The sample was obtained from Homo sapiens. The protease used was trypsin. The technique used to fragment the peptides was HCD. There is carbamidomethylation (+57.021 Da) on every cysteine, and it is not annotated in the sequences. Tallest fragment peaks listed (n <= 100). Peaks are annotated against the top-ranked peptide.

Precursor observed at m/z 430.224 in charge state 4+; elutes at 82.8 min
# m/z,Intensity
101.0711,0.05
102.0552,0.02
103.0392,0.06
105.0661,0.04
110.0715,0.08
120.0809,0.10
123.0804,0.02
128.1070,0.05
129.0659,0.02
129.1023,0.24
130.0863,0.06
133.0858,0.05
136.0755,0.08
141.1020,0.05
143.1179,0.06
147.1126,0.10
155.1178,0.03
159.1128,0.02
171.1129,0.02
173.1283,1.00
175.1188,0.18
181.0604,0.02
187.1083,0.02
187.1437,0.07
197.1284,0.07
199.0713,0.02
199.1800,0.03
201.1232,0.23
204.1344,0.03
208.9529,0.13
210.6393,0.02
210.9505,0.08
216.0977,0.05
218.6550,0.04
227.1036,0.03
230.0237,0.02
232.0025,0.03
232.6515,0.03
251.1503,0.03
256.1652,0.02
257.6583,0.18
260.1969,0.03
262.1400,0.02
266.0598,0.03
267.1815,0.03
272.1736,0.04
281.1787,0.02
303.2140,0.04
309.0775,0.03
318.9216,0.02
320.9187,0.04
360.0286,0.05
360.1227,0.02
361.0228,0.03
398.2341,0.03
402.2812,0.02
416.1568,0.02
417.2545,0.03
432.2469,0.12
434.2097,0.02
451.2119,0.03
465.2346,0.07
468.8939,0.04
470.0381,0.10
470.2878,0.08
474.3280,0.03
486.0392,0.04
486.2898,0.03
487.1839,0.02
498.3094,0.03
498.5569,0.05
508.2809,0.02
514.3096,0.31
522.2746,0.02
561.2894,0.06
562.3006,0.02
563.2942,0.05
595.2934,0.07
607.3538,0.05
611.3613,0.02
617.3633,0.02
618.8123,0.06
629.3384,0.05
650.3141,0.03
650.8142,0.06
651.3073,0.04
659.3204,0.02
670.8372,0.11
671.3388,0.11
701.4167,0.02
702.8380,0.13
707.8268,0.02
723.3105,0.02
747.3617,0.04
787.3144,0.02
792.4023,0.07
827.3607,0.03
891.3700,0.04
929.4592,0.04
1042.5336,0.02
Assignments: 101.0711 is immonium Q; 110.0715 is immonium H; 136.0755 is immonium Y; 173.1283 is a2+; 175.1188 is y1+; 201.1232 is b2+; 216.0977 is int(SQ); 251.1503 is int(LH); 257.6583 is y4++; 303.2140 is y2+; 416.1568 is int(HYD); 417.2545 is y3+; 465.2346 is y7++; 468.8939 is y11+++; 514.3096 is y4+; 563.2942 is y9-CH4SO++; 595.2934 is y9++; 629.3384 is y5+; 650.3141 is y10-H2O++; 650.8142 is y10-NH3++; 651.3073 is b11++; 659.3204 is y10++; 670.8372 is y11-CH4SO++; 671.3388 is y11-CH4SO++ 13C; 702.8380 is y11++; 792.4023 is y6+; 929.4592 is y7+; 1042.5336 is y8+
Interpretation: SLLSQM[+15.9949]LHYDPNKR - almost certain
Intensity explained: 51%
Bonds covered: 12 of 13
Residues the ladder does not order: S1-L2